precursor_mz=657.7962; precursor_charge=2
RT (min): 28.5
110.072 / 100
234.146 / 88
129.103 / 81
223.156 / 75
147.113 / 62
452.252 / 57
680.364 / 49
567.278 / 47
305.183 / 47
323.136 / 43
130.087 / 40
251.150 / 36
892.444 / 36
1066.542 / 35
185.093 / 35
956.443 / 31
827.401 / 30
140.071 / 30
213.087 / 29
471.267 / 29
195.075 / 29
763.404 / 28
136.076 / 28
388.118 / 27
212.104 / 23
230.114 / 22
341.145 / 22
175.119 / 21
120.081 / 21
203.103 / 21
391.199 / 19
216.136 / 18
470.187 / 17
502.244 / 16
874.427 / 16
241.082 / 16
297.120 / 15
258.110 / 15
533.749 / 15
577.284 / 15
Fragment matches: y1 (147.113), y2 (234.146), y3 (305.183), y4 (452.252), y5 (567.278), y6 (680.364), y7 (827.401), y8 (956.443), y1-H2O (129.103), y1-NH3 (130.087), y2-H2O (216.136), y7-CH4SO (763.404), y8-CH4SO (892.444), y9-H2O 2+ (533.749), b2-H2O (213.087), b3-H2O (341.145), b4-H2O (470.187), a2 (203.103), internal TQ-H2O (212.104), internal TQ (230.114), internal QE (258.110), F immonium (120.081)
Top hit: ETQEM(+15.99)LDFASK 0.99
Elemental formula: C55H87N13O22S
Calculated monoisotopic mass: 1313.5809 Da
Error: -2.3 ppm
Intensity explained: 58%
Bonds covered: 8 of 10
Precursor neutral mass: 1313.578 Da
Order not fixed by the main ion series: E1-Q3

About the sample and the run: Proteins were cut into peptides with trypsin. Fragmentation used: HCD.